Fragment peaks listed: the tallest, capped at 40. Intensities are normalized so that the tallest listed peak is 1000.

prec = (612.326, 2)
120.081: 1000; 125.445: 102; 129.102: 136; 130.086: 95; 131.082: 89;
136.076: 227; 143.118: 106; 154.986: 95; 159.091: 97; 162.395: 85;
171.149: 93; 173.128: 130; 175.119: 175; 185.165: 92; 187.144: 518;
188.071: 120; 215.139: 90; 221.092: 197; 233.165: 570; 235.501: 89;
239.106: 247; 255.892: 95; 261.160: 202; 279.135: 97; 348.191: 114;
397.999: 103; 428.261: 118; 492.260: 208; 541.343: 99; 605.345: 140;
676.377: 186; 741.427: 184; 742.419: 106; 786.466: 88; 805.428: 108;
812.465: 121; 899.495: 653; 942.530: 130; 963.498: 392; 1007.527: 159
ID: FLSAEAIGIM[+15.9949]R
Probability: 99%
Modifications: oxidation on M10
Chemical formula: C54H90N14O16S
Calculated mass: 1222.6380 Da
Cleavages seen: 7 of 10
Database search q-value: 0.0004
Protein: Serine/threonine-protein kinase N1 (PKN1, Q16512)
Protein positions: 837-847
Protein's organism: Homo sapiens
Assignments:
| m/z | ion |
|---|---|
| 175.119 | y1+ |
| 492.260 | y4+ |
| 605.345 | y5+ |
| 676.377 | y6+ |
| 805.428 | y7+ |
| 963.498 | y9+ |
| 261.160 | b2+ |
| 348.191 | b3+ |
| 428.261 | y4-CH4SO+ |
| 541.343 | y5-CH4SO+ |
| 741.427 | y7-CH4SO+ |
| 812.465 | y8-CH4SO+ |
| 899.495 | y9-CH4SO+ |
| 233.165 | a2+ |
| 120.081 | imm(F) |

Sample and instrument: Taxon: Homo sapiens. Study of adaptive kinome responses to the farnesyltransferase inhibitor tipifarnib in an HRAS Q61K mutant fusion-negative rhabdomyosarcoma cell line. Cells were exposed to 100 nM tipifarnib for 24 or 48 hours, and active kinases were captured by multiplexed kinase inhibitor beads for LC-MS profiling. Recorded for this sample: strain: SMS-CTR; material: rhabdomyosarcoma cell line; genotype: HRAS Q61K mutant; extract: multiplexed kinase inhibitor bead enrichment. Proteins were proteolysed with trypsin. Measured on Q Exactive HF (HCD).